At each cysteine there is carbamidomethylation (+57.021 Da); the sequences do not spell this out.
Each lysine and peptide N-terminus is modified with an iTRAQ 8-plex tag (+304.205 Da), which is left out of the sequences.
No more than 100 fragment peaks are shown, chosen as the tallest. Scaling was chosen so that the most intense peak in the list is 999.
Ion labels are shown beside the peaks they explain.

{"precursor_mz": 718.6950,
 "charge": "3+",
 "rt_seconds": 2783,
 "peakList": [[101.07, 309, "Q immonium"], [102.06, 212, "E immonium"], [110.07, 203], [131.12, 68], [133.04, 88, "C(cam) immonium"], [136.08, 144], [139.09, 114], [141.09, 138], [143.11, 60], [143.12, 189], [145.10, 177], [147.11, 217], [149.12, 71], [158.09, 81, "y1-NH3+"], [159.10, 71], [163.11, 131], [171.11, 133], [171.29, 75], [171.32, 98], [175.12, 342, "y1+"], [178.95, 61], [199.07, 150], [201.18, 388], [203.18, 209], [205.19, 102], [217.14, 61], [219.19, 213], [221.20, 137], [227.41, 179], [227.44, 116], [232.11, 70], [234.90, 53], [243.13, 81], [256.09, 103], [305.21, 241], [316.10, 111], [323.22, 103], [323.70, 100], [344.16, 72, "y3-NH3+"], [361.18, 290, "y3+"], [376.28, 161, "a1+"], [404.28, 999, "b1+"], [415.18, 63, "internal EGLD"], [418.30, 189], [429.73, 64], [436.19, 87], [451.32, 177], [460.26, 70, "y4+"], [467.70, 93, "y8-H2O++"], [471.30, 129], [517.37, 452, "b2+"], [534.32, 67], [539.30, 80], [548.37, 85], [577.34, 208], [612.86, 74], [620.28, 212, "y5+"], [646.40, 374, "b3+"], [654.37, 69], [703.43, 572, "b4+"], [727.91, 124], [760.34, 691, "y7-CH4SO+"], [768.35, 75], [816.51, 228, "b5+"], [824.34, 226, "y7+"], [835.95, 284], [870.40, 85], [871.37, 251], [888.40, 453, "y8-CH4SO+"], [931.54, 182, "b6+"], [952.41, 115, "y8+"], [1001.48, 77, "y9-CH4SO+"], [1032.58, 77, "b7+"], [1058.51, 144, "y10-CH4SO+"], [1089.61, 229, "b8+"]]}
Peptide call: VIEGLDTGLQGM[Oxidation]CVGER 0.99
Modified residues: oxidation on M12
Chemical formula: C82[13C]7H152N25[15N]O31S2
Intensity explained: 51%
Bond coverage: 14 of 16
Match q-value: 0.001
Neutral mass: 2153.063 Da

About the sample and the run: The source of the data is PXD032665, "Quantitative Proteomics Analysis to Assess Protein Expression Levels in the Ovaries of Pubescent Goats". The sample under study is from Capra hircus. The sample: strain: Anhui white goat; material: ovary; itraq mix: prepubertal and pubertal ovaries. The digesting enzyme was trypsin. Data acquired on Q Exactive HF.